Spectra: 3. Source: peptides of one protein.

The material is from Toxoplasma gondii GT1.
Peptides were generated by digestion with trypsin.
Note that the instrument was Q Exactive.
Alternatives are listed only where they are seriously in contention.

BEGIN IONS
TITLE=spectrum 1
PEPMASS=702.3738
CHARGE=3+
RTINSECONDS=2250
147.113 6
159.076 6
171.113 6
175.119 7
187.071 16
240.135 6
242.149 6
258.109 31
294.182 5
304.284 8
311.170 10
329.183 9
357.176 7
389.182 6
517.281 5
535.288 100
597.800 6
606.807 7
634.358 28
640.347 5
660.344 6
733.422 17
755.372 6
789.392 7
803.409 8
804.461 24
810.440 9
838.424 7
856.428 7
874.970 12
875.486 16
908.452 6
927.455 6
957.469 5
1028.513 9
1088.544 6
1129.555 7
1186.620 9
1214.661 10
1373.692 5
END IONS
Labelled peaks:
147.113 → y1 +K
294.182 → y2 +F
535.288 → y5 +PGS
634.358 → y6 +V
733.422 → y7 +V
804.461 → y8 +A
875.486 → y9 +A
810.440 → y16^2
874.970 → y17^2 +E
640.347 → y19^3 +AV
187.071 → b2 +AD
258.109 → b3 +A
357.176 → b4 +V
789.392 → b7 +EFR
957.469 → b9 +PA
1028.513 → b10 +A
1129.555 → b11 +T
517.281 → y5-H2O
606.807 → b12-H2O^2
159.076 → a2
329.183 → a4
171.113 → int AV
240.135 → int PAA
242.149 → int AAV
389.182 → int PGSF
Possible sequences:
  ADAVEFRPAATTAAVVPGSFK (very high, 99%)

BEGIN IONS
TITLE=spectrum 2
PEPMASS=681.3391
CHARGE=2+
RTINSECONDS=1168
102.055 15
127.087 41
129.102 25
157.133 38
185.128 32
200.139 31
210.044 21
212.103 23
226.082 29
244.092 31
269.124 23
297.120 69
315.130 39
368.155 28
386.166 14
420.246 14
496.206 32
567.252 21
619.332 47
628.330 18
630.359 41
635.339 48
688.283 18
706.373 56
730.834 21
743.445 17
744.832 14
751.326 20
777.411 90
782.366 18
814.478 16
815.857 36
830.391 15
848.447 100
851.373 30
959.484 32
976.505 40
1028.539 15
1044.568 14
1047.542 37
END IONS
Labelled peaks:
420.246 → y4
635.339 → y7 +GSA
706.373 → y8 +A
777.411 → y9 +A
848.447 → y10 +A
976.505 → y11 +Q
1047.542 → y12 +A
244.092 → b2 +EN
315.130 → b3 +A
386.166 → b4 +A
129.102 → y1-H2O
959.484 → y11-NH3
226.082 → b2-H2O
297.120 → b3-H2O
368.155 → b4-H2O
567.252 → b6-H2O
102.055 → a1
Possible sequences:
  ENAAQAAAGSATATK (very high, 99%)

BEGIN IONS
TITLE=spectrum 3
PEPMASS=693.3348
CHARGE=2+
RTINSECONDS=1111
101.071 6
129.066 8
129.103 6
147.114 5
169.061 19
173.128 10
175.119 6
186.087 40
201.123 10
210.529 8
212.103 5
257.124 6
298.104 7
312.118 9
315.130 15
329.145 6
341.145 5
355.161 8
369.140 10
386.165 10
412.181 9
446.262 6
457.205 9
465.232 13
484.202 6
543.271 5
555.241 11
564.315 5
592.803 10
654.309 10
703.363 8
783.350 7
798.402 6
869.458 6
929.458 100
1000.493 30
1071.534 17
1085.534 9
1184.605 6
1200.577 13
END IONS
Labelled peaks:
147.114 → y1 +K
446.262 → y4 +AVE
703.363 → y6 +QE
929.458 → y8 +PE
465.232 → y8^2
1000.493 → y9 +A
1071.534 → y10 +A
1200.577 → y11 +E
186.087 → b2 +GQ
315.130 → b3 +E
386.165 → b4 +A
457.205 → b5 +A
129.103 → y1-H2O
169.061 → b2-NH3
298.104 → b3-NH3
369.140 → b4-NH3
329.145 → int QEA
355.161 → int PEQ
484.202 → int PEQE
555.241 → int PEQEA
654.309 → int PEQEAV
101.071 → imm. Q
Possible sequences:
  GQEAAPEQEAVEK (very high, 99%)

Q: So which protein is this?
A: MIF4G domain-containing protein (TGGT1_269180, S7WKZ1).